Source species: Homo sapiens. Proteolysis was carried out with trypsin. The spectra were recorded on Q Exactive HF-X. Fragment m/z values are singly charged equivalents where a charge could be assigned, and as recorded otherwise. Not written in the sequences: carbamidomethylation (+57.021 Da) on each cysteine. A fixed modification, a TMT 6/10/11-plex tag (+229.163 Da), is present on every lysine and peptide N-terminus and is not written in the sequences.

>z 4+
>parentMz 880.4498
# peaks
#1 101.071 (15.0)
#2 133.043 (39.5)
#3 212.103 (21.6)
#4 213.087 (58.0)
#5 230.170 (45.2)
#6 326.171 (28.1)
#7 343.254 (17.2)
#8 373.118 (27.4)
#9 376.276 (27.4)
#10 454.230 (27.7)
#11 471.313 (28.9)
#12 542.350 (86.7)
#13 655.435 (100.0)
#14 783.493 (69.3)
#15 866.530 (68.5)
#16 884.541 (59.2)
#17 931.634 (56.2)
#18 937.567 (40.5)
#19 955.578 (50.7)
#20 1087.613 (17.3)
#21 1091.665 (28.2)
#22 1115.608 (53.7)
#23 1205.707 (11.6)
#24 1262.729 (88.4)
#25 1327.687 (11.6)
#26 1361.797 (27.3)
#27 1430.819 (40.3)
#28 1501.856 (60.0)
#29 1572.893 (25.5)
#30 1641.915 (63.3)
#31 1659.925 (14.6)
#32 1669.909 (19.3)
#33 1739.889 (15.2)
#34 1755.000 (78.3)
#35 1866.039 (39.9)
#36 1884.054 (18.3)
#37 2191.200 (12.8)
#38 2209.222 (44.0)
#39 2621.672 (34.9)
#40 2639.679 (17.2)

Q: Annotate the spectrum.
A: y1+ +K (376.276) | y4+ +PTK (931.634) | y5+ +C (1091.665) | y6+ +N (1205.707) | y7+ +G (1262.729) | y8+ +V (1361.797) | b1+ +I (343.254) | b2+ +Q (471.313) | b3+ +A (542.350) | b4+ +L (655.435) | b5+ +Q (783.493) | b6+ +T (884.541) | b7+ +A (955.578) | b8+ +C (1115.608) | b10+ +PD (1327.687) | y9-H3PO4+ (1430.819) | y10-H3PO4+ (1501.856) | y11-H3PO4+ (1572.893) | y12-H3PO4+ (1739.889) | b6-H2O+ (866.530) | b7-H2O+ (937.567) | a8+ (1087.613) | int(PD) (213.087) | int(PDL) (326.171) | int(CPD) (373.118) | int(PDLQ) (454.230) | immonium Q (101.071) | immonium C(cam) (133.043) | whole tag (230.170)

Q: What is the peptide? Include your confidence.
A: IQALQTACPDLQLS[+79.9663]AAS[+79.9663]VGNCPTKK [confident]

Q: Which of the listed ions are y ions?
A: y1, y4, y5, y6, y7 and y8.

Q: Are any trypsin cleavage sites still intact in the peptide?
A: 1 in total, after K24.

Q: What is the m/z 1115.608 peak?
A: m/z 1115.608, ion b8+, the first 8 residues (IQALQTAC), charge 1+.